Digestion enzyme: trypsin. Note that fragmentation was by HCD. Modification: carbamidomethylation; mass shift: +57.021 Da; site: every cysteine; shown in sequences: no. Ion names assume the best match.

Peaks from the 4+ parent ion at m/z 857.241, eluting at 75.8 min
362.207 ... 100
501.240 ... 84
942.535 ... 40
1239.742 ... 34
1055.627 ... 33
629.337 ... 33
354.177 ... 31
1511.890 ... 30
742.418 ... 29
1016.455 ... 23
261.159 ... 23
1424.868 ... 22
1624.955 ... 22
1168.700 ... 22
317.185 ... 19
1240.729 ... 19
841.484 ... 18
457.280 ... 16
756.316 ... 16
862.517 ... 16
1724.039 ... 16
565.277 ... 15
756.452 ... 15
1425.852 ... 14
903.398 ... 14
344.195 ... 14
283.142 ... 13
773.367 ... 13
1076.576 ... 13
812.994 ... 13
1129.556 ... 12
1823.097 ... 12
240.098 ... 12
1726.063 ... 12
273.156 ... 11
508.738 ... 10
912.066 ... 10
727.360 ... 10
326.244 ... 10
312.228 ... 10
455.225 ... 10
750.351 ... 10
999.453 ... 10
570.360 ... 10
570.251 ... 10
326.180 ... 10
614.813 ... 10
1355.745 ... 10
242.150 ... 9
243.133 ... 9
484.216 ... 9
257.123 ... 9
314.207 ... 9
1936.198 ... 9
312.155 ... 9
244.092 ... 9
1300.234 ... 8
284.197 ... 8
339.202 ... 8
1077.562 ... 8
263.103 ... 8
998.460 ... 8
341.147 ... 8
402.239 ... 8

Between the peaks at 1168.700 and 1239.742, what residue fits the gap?
The step is 71.042; alanine (A) has residue mass 71.037 and matches it.

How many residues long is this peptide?
It contains 31 residues.

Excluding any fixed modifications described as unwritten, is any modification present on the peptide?
None to report.

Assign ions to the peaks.
y4 501.240, y5 +K 629.337, y6 +L 742.418, y7 +V 841.484, y8 +T 942.535, y9 +L 1055.627, y10 +I 1168.700, y11 +A 1239.742, y13 +GK 1424.868, y14 +S 1511.890, y14 2+ 756.452, y15 +L 1624.955, y15 2+ 812.994, y16 +V 1724.039, y16 2+ 862.517, y17 +V 1823.097, y17 2+ 912.066, y18 +L 1936.198, b3 +TIF 362.207, y4-NH3 484.216, y23-NH3 2+ 1240.729, b3-H2O 344.195, b4-H2O 457.280, int. QQ 257.123, int. IF 261.159, int. DF 263.103, int. SGK 273.156, int. LVV 312.228, int. LTV 314.207, int. ILV 326.244, int. LPQ 339.202, int. PQQ 354.177, int. PQQT 455.225, int. PQQTD 570.251

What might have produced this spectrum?
TIFLPQQTDADFILVVLSGKAILTVLKPNDR
Probability: 0.99

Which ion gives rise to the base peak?
The peak at m/z 362.207 is b3: the first 3 residues (TIF), charge 1+.